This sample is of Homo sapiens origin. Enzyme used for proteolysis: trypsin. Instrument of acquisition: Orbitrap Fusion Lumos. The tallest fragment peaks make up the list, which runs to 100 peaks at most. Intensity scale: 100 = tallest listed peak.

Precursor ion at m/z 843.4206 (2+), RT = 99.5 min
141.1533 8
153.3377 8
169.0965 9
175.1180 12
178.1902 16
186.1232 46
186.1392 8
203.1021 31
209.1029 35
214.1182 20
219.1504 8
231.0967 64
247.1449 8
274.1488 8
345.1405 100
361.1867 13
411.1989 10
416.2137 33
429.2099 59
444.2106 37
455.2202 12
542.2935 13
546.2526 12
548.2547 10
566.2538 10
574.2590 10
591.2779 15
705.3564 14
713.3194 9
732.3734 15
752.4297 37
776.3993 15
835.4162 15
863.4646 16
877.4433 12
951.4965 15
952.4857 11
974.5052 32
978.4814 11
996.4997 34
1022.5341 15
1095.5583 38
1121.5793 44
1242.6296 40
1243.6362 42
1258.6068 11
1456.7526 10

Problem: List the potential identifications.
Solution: TENVFVDEPLIHATT
Certainty: firm

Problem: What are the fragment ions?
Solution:
429.2099	y4
542.2935	y5 +I
752.4297	y7 +PL
996.4997	y9 +DE
1095.5583	y10 +V
1242.6296	y11 +F
231.0967	b2 +TE
345.1405	b3 +N
444.2106	b4 +V
591.2779	b5 +F
411.1989	y4-H2O
863.4646	y8-H2O
978.4814	y9-H2O
203.1021	a2
416.2137	a4
186.1232	int. NV-CO
209.1029	int. HA
214.1182	int. NV
219.1504	int. VF-CO
247.1449	int. VF
361.1867	int. NVF
1243.6362	y11 isotope

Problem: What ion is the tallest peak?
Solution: The peak at m/z 345.1405 comes from b3, that is, the first 3 residues (TEN), charge 1+.